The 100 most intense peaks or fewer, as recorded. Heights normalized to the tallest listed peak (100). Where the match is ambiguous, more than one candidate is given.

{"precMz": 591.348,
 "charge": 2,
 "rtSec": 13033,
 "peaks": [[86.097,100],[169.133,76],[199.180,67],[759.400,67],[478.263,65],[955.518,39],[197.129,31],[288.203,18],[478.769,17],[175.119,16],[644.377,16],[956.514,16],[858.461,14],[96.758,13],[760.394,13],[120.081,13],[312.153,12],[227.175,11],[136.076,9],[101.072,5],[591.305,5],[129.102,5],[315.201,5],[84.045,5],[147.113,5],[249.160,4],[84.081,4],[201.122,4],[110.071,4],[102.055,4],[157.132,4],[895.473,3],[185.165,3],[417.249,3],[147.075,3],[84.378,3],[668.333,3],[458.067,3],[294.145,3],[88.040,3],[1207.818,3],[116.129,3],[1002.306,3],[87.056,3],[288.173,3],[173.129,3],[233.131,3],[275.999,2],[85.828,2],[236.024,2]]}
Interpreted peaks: [(175.119, "y1 +R"), (288.203, "y2 +L"), (417.249, "y3 +E"), (644.377, "y5 +NI"), (759.400, "y6 +D"), (858.461, "y7 +V"), (955.518, "y8 +P"), (478.263, "y8++"), (227.175, "b2 +LI"), (199.180, "a2"), (169.133, "internal-PV-CO"), (197.129, "internal-PV"), (312.153, "internal-PVD"), (84.045, "Imm-E-H2O"), (86.097, "Imm-L/I"), (87.056, "Imm-N"), (88.040, "Imm-D"), (102.055, "Imm-E"), (478.769, "y8++ isotope"), (956.514, "y8 isotope")]
Peptide call: LIPVDNIELR (firm, 99%)
Molecular formula: C53H92N14O16 | Theoretical neutral mass: 1180.6816 Da | Intensity explained: 81% | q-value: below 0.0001 | Precursor neutral mass: 1180.681 Da | Order not shown by the fragments: N6-I7

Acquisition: Sample source (organism): Trichoplax sp. H2. Sample conditions: material: whole animals. The protease here was trypsin. Instrument: Q Exactive; fragmentation: HCD.